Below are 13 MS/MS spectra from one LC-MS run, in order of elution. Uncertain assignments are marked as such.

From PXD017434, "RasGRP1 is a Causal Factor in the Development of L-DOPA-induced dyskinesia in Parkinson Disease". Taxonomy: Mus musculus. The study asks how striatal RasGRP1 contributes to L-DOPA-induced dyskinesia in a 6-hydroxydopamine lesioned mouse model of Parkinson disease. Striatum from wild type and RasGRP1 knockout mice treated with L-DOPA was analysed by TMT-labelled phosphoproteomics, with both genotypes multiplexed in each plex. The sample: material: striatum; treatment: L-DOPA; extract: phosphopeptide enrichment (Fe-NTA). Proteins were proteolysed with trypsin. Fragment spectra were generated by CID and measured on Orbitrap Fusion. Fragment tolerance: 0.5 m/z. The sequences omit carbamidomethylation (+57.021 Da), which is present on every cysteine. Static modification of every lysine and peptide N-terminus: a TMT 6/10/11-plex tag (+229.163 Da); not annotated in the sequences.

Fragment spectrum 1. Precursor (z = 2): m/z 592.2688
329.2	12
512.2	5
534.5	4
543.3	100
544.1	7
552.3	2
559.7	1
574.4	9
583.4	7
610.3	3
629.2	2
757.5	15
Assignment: ASADNS[Phospho]PGR
Reliability: fairly high, 90%
Next best: -
Backbone bonds with an ion: 2 of 8; From protein: Rho GTPase-activating protein 39 (Arhgap39, P59281); Taxon: Mus musculus; Order taken from the database: A1-D4, N5-S6, P7-R9
Assignments: 543.3 is precursor-H3PO4++, 757.5 is b6-H3PO4, 329.2 is y3, 574.4 is b4, 583.4 is precursor-H2O++, 512.2 is y5-H3PO4, 610.3 is y5

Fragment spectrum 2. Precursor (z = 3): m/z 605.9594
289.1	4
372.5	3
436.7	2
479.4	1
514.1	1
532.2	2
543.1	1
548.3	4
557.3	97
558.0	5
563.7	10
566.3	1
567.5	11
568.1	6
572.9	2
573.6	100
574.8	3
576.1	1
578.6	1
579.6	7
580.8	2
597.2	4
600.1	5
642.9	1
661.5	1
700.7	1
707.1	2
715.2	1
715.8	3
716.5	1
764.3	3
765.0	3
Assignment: KSS[Phospho]EGQEQDGGR
Reliability: medium, 65%
Next best: KS[Phospho]SEGQEQDGGR, very low, 35%
From protein: Protein unc-80 homolog (Unc80, Q8BLN6); Taxon: Mus musculus
Assignments, assuming the first: 573.6 is precursor-H3PO4+++, 600.1 is precursor-H2O+++, 289.1 is y3, 372.5 is b3-H3PO4++, 764.3 is b9++, 715.8 is b9-H3PO4++

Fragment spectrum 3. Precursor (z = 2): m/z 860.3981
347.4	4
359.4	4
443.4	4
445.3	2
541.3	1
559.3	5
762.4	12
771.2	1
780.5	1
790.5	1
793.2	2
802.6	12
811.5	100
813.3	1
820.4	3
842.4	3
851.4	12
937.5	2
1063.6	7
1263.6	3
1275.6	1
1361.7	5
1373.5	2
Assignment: EPGSSHLGS[Phospho]PDTAR
Reliability: fairly high, 90%
Next best: -
Backbone bonds with an ion: 4 of 13; From protein: Regulator of G-protein signaling 14 (Rgs14, P97492); Taxon: Mus musculus; Order taken from the database: P2-L7, G8-S9, P10-D11, T12-R14
Assignments: 811.5 is precursor-H3PO4++, 851.4 is precursor-H2O++, 1063.6 is b9-H3PO4, 559.3 is y5, 1361.7 is y13, 359.4 is b1, 347.4 is y3, 1263.6 is y13-H3PO4, 1373.5 is b11, 445.3 is y4-NH3, 937.5 is b7, 1275.6 is b11-H3PO4

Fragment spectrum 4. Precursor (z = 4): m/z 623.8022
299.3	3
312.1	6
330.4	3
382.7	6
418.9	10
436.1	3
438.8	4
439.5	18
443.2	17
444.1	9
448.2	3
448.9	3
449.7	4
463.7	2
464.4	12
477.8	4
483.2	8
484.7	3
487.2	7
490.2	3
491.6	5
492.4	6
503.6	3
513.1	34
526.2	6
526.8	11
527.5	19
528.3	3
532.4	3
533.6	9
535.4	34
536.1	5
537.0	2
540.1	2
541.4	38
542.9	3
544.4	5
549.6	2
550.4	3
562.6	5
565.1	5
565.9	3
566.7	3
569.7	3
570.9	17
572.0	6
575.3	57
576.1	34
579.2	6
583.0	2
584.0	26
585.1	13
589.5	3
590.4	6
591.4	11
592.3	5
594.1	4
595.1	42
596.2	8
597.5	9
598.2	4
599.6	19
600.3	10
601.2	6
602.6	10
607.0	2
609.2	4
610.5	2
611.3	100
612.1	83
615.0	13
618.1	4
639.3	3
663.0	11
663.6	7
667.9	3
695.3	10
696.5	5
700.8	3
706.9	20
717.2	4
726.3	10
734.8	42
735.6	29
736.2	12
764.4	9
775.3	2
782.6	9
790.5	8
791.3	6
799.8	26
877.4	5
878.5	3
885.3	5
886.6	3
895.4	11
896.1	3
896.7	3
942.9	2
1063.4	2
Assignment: AQS[Phospho]VSLEGSAPSPSPTHTHHR
Reliability: fairly high, 95%
Next best: -
Backbone bonds with an ion: 10 of 20; From protein: RAS guanyl-releasing protein 2 (Rasgrp2, Q9QUG9); Taxon: Mus musculus; Order taken from the database: A1-V4, S5-L6, P11-S12, P13-S14, P15-H17, T18-H19, H20-R21
Assignments: 611.3 is b10-H2O++, 734.8 is y14++, 541.4 is b8++, 535.4 is y9++, 799.8 is y15++, 599.6 is precursor-H3PO4++++, 443.2 is y7++, 663.0 is y12++, 895.4 is b6, 418.9 is y11+++, 695.3 is b4, 600.3 is y17+++, 533.6 is y15+++, 764.4 is b5-H2O, 790.5 is y15-H2O++, 312.1 is y2, 550.4 is y4

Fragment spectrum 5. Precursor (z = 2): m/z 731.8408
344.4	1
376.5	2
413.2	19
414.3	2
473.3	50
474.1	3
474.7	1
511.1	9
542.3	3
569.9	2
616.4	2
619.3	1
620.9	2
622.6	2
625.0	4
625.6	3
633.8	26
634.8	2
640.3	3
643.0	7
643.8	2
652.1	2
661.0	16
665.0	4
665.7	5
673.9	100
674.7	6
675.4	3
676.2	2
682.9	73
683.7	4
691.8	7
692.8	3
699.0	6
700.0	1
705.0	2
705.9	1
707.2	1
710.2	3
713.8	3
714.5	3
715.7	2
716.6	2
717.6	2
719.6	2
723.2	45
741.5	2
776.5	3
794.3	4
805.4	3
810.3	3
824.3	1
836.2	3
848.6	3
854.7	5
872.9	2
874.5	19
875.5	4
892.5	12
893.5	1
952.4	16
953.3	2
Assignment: NS[Phospho]PNTS[Phospho]PK
Reliability: high, 98%
Next best: -
Backbone bonds with an ion: 3 of 7; From protein: Calcium-activated potassium channel subunit alpha-1 (Kcnma1, Q08460); Taxon: Mus musculus; Order taken from the database: N1-S2, P3-T5, P7-K8
Assignments: 682.9 is precursor-H3PO4++, 473.3 is y2, 723.2 is precursor-H2O++, 413.2 is b2-H3PO4, 952.4 is y6, 892.5 is b6-H3PO4, 511.1 is b2, 805.4 is b5-H2O, 542.3 is y3-H3PO4, 640.3 is y3, 953.3 is y6 iso1, 414.3 is b2-H3PO4 iso1, 893.5 is b6-H3PO4 iso1

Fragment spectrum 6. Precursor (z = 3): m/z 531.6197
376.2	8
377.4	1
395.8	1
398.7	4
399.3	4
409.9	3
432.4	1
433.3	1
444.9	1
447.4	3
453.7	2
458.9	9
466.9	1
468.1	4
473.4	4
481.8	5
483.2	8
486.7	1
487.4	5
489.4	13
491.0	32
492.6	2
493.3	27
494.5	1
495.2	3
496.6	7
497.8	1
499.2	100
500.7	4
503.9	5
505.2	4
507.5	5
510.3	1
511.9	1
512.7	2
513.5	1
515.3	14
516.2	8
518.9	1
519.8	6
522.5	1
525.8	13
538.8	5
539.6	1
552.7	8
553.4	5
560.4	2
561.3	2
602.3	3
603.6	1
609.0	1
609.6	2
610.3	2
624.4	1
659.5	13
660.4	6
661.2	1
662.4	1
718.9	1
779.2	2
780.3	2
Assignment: ESS[Phospho]PSHGLLK
Reliability: medium, 70%
Next best: ES[Phospho]SPSHGLLK, very low, 15%; ESSPS[Phospho]HGLLK, very low, 10%
From protein: Deubiquitinating protein VCPIP1 (Vcpip1, Q8CDG3); Taxon: Mus musculus
Assignments, assuming the first: 499.2 is precursor-H3PO4+++, 491.0 is y7++, 515.3 is b3-H3PO4, 489.4 is y2, 659.5 is y4, 458.9 is b6-H2O++, 376.2 is y1, 660.4 is y4 iso1, 503.9 is b8-H3PO4++, 447.4 is b7-H3PO4++, 602.3 is y3, 560.4 is b9-H3PO4++, 377.4 is y1 iso1

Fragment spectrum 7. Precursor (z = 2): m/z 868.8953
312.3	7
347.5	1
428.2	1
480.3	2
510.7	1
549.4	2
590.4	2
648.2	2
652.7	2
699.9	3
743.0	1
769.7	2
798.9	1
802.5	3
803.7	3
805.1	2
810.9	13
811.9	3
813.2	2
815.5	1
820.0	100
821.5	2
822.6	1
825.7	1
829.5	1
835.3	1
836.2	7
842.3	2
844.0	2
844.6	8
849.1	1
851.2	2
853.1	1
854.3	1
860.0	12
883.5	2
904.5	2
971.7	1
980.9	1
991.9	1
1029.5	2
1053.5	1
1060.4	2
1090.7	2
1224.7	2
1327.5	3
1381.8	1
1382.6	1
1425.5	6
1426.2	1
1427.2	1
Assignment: YSS[Phospho]VSNIYSDHR
Reliability: fairly high, 90%
Next best: YS[Phospho]SVSNIYSDHR, very low, 5%
Backbone bonds with an ion: 2 of 11; From protein: Protein bassoon (Bsn, O88737); Taxon: Mus musculus; Order taken from the database: Y1-S2, S3-D10, H11-R12
Assignments, assuming the first: 820.0 is precursor-H3PO4++, 860.0 is precursor-H2O++, 312.3 is y2, 1425.5 is b10, 480.3 is b2, 648.2 is b4-H3PO4

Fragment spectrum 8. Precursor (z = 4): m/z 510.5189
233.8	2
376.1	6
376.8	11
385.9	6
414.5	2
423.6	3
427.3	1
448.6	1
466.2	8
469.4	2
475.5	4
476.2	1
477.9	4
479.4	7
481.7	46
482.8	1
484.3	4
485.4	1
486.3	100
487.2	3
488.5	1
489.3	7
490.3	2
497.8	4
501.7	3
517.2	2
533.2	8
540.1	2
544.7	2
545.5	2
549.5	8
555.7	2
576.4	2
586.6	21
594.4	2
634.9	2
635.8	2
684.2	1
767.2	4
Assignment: RPNPCAYT[Phospho]PPSLK
Reliability: fairly high, 95%
Next best: -
Backbone bonds with an ion: 3 of 12; From protein: Protein phosphatase 1 regulatory subunit 1B (Ppp1r1b, Q60829); Taxon: Mus musculus; Order taken from the database: R1-P10
Assignments: 486.3 is precursor-H3PO4++++, 586.6 is b8-H3PO4++, 376.8 is y5-H2O++, 466.2 is b2-NH3, 489.3 is y2, 376.1 is y1, 634.9 is b9-H3PO4++, 576.4 is y3, 490.3 is y2 iso1

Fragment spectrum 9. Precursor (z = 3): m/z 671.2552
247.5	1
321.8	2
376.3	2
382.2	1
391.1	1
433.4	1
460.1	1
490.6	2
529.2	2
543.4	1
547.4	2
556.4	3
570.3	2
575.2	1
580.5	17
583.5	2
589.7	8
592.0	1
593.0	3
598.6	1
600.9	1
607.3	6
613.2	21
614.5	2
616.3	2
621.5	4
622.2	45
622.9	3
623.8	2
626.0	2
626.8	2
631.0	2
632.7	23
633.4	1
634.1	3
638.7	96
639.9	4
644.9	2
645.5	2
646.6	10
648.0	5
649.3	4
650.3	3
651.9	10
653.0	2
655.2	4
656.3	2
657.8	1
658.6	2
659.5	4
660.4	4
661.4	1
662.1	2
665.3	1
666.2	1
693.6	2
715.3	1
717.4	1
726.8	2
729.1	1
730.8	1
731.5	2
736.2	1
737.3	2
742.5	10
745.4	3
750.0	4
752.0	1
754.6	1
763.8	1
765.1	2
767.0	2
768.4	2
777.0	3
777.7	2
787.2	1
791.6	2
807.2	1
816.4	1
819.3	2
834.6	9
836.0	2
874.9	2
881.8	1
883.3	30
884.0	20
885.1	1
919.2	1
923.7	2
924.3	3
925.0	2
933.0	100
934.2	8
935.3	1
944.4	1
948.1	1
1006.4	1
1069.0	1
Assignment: GS[Phospho]NYHLSDNDAS[Phospho]DVE
Reliability: low, 55%
Next best: GSNYHLS[Phospho]DNDAS[Phospho]DVE, very low, 30%; GSNY[Phospho]HLSDNDAS[Phospho]DVE, very low, 10%
From protein: Proton myo-inositol cotransporter (Slc2a13, Q3UHK1); Taxon: Mus musculus
Assignments, assuming the first: 933.0 is b14++, 638.7 is precursor-H3PO4+++, 883.3 is b13++, 632.7 is y11-H2O++ or y11-NH3++, 742.5 is b11++, 834.6 is b13-H3PO4++, 649.3 is b9++, 777.0 is b12-H3PO4++

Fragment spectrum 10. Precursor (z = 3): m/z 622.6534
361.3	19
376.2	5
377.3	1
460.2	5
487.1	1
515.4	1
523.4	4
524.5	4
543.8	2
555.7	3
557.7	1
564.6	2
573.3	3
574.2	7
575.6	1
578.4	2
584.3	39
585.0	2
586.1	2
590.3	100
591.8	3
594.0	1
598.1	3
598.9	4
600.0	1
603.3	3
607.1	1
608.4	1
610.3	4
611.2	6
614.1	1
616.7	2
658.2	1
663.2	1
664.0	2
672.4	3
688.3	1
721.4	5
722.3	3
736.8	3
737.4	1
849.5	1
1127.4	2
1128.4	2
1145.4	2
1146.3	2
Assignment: YTAGSAS[Phospho]PTPTFK
Reliability: fairly high, 90%
Next best: -
Backbone bonds with an ion: 4 of 12; From protein: Bridge-like lipid transfer protein family member 1 (Bltp1, A2AAE1); Taxon: Mus musculus; Order taken from the database: Y1-S7, P8-T9, P10-T11
Assignments: 590.3 is precursor-H3PO4+++, 361.3 is y4++, 460.2 is y6++, 376.2 is y1, 721.4 is y4, 523.4 is y2, 672.4 is b11++, 1127.4 is b9-H2O, 616.7 is precursor-H2O+++, 849.5 is b7-H3PO4, 377.3 is y1 iso1

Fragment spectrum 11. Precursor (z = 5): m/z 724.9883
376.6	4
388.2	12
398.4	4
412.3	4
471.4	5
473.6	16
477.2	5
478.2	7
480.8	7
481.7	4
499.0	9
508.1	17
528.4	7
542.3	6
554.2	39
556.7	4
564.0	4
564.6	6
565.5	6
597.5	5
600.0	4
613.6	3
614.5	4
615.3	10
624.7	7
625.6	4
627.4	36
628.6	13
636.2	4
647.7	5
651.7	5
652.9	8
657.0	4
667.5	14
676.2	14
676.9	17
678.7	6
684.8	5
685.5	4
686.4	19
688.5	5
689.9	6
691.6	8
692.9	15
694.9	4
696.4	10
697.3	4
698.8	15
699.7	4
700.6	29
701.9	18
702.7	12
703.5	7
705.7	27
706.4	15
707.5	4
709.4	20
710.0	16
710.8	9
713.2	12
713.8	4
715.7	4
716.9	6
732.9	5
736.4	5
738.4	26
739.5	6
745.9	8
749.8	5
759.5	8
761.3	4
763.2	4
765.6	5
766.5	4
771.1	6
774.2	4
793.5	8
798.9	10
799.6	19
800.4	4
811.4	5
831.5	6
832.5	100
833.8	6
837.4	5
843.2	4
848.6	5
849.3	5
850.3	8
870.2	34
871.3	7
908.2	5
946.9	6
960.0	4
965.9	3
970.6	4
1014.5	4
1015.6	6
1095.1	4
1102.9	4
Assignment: AAVGVTGNDITT[Phospho]PPNKEPPPS[Phospho]PEKK
Reliability: medium, 80%
Next best: AAVGVTGNDIT[Phospho]TPPNKEPPPS[Phospho]PEKK, very low, 15%
From protein: Microtubule-associated protein 4 (Map4, P27546); Taxon: Mus musculus
Assignments, assuming the first: 832.5 is y15+++, 627.4 is b5, 870.2 is y16+++, 738.4 is y13+++, 709.4 is y8++, 628.6 is b5 iso1, 696.4 is b12-H2O++, 793.5 is b14-H2O++, 528.4 is b4, 471.4 is b3, 1014.5 is b9

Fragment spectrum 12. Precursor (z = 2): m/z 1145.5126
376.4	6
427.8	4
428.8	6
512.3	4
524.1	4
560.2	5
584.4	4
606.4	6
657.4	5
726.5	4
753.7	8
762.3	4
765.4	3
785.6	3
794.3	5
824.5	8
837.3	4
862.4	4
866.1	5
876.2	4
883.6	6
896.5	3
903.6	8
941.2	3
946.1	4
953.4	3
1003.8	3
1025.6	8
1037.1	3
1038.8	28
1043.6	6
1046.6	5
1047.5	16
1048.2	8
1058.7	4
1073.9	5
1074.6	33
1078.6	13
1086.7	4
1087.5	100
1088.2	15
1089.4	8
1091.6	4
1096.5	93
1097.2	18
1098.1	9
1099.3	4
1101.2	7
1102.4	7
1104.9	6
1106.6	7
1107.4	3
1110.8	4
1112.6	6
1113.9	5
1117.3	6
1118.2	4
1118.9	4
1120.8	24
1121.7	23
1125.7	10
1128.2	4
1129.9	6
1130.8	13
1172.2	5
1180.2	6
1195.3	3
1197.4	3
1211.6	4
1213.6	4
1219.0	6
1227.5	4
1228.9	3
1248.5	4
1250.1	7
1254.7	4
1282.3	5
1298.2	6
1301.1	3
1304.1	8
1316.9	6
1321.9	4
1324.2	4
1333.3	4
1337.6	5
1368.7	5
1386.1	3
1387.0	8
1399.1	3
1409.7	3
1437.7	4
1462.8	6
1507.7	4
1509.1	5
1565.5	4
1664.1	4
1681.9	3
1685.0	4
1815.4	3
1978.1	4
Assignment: VVS[Phospho]STS[Phospho]EEEEAFTEK
Reliability: very low, 35%
Next best: VVSS[Phospho]TS[Phospho]EEEEAFTEK, very low, 25%; VVSST[Phospho]S[Phospho]EEEEAFTEK, very low, 10%; VVSS[Phospho]T[Phospho]SEEEEAFTEK, very low, 5%
Assignments, assuming the first: 1096.5 is precursor-H3PO4++, 753.7 is y4, 824.5 is y5, 606.4 is y3, 376.4 is y1, 1368.7 is b10-H3PO4, 1337.6 is b9, 1211.6 is y8, 1507.7 is y10, 584.4 is b4-H3PO4, 765.4 is b5-H2O, 953.4 is y6, 1409.7 is y10-H3PO4

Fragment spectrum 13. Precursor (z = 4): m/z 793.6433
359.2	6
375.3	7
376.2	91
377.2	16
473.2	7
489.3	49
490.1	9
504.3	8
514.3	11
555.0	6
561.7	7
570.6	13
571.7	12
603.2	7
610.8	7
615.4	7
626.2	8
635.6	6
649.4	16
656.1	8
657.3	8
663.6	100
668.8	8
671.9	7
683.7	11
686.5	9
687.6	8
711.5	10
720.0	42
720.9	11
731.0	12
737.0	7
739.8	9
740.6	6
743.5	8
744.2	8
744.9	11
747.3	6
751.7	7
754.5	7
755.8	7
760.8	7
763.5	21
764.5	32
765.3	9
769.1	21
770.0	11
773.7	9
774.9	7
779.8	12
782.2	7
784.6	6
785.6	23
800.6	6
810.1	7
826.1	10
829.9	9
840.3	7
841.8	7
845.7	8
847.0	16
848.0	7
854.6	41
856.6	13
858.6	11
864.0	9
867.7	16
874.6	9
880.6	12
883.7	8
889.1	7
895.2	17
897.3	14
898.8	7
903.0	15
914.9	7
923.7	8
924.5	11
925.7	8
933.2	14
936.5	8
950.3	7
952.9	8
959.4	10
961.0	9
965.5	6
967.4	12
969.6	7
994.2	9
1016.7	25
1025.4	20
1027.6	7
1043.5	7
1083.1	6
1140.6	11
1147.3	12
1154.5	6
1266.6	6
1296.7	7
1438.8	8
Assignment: ITEIVNQLNALSS[Phospho]LDEDQDDCIK
Reliability: fairly high, 85%
Next best: ITEIVNQLNALS[Phospho]SLDEDQDDCIK, very low, 15%
Backbone bonds with an ion: 17 of 22; From protein: EH domain-binding protein 1 (Ehbp1, Q69ZW3); Taxon: Mus musculus; Order taken from the database: I1-I4, N6-Q7, L14-D15
Assignments, assuming the first: 663.6 is b10++, 376.2 is y1, 489.3 is y2, 720.0 is b11++, 854.6 is b14-H3PO4++, 764.5 is y4, 1016.7 is y15++ or b16-H2O++, 785.6 is b5, 763.5 is b12++, 1025.4 is b16++, 649.4 is y3, 847.0 is b13++, 377.2 is y1 iso1, 1147.3 is b18++, 1140.6 is b8, 959.4 is y14++, 686.5 is b4, 961.0 is b15++, 504.3 is y6++, 1438.8 is b11, 754.5 is b12-H2O++, 1027.6 is b7, 359.2 is y1-NH3, 1083.1 is b17++